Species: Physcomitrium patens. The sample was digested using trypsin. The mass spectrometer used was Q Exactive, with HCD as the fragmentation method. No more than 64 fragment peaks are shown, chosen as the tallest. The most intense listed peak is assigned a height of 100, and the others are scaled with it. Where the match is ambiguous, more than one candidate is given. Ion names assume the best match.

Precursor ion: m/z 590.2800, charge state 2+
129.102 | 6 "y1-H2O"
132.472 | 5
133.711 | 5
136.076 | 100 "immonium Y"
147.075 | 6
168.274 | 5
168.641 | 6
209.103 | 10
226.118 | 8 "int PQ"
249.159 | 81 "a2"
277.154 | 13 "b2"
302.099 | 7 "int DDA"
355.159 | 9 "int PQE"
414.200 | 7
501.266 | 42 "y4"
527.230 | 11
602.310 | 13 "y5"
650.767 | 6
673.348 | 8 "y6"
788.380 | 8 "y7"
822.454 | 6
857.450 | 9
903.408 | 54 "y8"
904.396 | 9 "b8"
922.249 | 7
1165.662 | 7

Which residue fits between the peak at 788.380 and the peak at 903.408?
The residue matching the gap of 115.028 is aspartate (D), residue mass 115.027.

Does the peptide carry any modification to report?
No.

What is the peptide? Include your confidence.
YLDDATPQEK
Probability: 0.99

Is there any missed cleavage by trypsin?
It has none.

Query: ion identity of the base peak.
m/z 136.076: immonium Y, the immonium ion of tyrosine.

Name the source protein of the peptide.
Uncharacterized protein (LOC112278034, A0A2K1ICH8), residues 137 to 146; the same sequence is also encoded elsewhere (other genes: 1).

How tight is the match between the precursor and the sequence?
Expected m/z 590.2800; deviation -0.1 ppm.